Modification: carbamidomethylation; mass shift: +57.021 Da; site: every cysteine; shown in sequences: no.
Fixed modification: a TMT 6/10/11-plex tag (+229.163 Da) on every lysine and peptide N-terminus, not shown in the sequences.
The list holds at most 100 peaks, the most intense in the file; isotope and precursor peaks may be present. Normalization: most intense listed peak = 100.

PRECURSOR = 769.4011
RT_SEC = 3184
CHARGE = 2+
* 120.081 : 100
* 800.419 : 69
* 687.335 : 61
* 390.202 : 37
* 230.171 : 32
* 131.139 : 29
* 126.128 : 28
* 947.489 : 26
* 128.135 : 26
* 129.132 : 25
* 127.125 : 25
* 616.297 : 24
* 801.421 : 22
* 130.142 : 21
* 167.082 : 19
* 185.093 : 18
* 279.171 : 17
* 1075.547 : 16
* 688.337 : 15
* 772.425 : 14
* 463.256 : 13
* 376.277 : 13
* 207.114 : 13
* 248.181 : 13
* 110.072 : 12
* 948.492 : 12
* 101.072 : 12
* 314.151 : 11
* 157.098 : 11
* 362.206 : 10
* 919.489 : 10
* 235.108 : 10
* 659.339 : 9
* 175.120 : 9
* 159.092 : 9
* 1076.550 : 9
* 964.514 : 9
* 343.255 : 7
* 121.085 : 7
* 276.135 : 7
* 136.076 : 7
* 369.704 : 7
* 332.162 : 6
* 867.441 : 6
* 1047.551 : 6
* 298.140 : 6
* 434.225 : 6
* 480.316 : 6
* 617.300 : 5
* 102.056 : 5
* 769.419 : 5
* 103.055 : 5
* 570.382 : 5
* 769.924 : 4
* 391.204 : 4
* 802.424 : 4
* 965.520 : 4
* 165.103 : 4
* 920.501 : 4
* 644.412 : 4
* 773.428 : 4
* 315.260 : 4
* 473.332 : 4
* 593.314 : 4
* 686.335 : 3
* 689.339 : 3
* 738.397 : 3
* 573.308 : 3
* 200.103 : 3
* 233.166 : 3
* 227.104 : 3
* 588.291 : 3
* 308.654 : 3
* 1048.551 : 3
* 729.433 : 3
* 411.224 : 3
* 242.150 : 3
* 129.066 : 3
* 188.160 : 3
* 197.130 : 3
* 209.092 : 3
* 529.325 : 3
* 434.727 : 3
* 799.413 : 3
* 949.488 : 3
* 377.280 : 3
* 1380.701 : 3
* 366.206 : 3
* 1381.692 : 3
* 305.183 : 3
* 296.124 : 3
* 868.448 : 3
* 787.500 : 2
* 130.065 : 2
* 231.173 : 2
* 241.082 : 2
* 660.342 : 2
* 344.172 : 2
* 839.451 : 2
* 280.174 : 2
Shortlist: {"CPEALFQPSFL": "60%", "CPEAIFQPSFL": "35%"}
Assigned peaks (first sequence):
279.171: y2
366.206: y3
463.256: y4
390.202: b1
616.297: b3
687.335: b4
800.419: b5
947.489: b6
1075.547: b7
573.308: y5-18
362.206: a1
659.339: a4
772.425: a5
919.489: a6
1047.551: a7
157.098: internal PS-28
167.082: internal PS-18
185.093: internal PS
207.114: internal SF-28
209.092: internal PE-18
227.104: internal PE
235.108: internal SF
276.135: internal FQ
298.140: internal PEA
314.151: internal PSF-18
332.162: internal PSF
411.224: internal PEAL
101.072: imm Q
102.056: imm E
120.081: imm F
230.171: tag ion
126.128: reporter
127.125: reporter
128.135: reporter
129.132: reporter
130.142: reporter
131.139: reporter
121.085: imm F isotope
231.173: tag ion isotope
280.174: y2 isotope
391.204: b1 isotope
617.300: b3 isotope
660.342: a4 isotope
688.337: b4 isotope
689.339: b4 2nd isotope
773.428: a5 isotope
801.421: b5 isotope
802.424: b5 2nd isotope
920.501: a6 isotope
948.492: b6 isotope
949.488: b6 2nd isotope
1048.551: a7 isotope
1076.550: b7 isotope

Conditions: The material is from Homo sapiens. Sample details: run type: fraction series; material: synovial tissue; mixed groups: rheumatoid arthritis pools and osteoarthritis pools; extract: high pH reversed-phase peptide fraction. The proteins had been digested by trypsin. Instrument: Q Exactive (fragmentation by HCD).